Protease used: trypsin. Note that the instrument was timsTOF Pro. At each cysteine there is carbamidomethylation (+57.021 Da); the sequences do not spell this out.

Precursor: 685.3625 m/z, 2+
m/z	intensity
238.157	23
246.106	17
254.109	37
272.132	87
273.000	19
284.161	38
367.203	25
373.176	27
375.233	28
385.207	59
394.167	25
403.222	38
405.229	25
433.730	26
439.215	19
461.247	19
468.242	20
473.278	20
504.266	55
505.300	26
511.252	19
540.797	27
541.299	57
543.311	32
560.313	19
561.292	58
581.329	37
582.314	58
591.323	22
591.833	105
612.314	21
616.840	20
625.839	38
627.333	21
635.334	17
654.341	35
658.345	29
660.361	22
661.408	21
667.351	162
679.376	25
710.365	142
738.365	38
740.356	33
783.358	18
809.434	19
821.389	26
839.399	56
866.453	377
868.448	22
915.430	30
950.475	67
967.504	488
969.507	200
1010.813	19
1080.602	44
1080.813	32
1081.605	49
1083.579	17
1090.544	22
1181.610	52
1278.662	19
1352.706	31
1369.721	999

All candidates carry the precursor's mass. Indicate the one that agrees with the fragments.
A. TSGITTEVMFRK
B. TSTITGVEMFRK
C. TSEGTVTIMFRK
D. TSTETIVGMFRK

Select B (TSTITGVEMFRK). Matched ions (b and y): 6 for A, 14 for B, 3 for C and 5 for D.

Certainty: 99%
Ion assignments: 1369.721: parent; 967.504: y8; 866.453: y7; 710.365: y5; 950.475: y8-NH3; 385.207: b4-H2O; 582.314: y10-H2O++; 561.292: b6; 504.266: b5; 1081.605: y9 M+1; 1080.602: y9; 625.839: y11-H2O++; 403.222: b4; 581.329: y4; 540.797: y9++; 433.730: y7++; 591.323: y10++; 660.361: b7; 612.314: b11++; 809.434: y6